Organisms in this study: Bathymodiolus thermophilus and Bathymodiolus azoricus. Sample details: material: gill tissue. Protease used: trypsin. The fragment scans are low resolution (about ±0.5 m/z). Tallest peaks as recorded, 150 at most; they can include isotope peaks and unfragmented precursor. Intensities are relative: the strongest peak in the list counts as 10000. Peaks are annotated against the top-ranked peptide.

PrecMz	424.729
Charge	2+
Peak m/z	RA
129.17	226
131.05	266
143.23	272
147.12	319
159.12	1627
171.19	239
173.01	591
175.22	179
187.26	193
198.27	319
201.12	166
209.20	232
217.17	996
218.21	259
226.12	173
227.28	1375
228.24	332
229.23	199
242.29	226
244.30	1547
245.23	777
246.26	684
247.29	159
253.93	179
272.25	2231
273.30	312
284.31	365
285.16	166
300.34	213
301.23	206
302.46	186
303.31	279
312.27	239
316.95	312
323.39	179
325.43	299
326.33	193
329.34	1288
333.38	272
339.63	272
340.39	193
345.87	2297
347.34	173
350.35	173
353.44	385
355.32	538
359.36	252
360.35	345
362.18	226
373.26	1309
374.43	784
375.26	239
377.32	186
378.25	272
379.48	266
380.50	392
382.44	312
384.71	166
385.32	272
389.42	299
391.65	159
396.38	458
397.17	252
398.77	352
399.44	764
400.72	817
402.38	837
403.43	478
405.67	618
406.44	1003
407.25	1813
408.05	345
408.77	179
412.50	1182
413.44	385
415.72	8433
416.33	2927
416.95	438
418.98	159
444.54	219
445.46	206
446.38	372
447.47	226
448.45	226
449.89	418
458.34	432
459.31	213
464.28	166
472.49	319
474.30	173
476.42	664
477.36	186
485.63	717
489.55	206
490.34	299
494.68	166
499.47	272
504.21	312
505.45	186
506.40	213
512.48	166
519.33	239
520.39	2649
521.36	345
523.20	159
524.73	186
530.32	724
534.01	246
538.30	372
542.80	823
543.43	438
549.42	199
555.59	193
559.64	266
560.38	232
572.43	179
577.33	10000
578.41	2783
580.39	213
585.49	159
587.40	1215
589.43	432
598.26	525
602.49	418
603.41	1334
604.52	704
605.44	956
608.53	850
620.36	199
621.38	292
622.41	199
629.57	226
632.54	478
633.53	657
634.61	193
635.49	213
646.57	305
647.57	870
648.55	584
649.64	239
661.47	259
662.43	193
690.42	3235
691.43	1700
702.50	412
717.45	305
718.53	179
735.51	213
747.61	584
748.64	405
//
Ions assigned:
147.12 → y1
159.12 → b2
227.28 → y2-NH3
244.30 → y2 or a3
272.25 → b3
329.34 → b4
345.87 → y6++
355.32 → y3-H2O
373.26 → y3
415.72 → precursor-H2O++
458.34 → b5-H2O
476.42 → b5
477.36 → b5 isotope
520.39 → y4
521.36 → y4 isotope
577.33 → y5
578.41 → y5 isotope
587.40 → b6-H2O
605.44 → b6
690.42 → y6
691.43 → y6 isotope
702.50 → b7
Ranked matches:
* TGLGFEPK 0.99
Chemical formula: C39H61N9O12
Calculated monoisotopic mass: 847.4440 Da
Intensity explained: 48%
Backbone bonds with an ion: 6 of 7
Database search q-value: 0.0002
Precursor neutral mass: 847.443 Da
Stretches of unproven order: T1-G2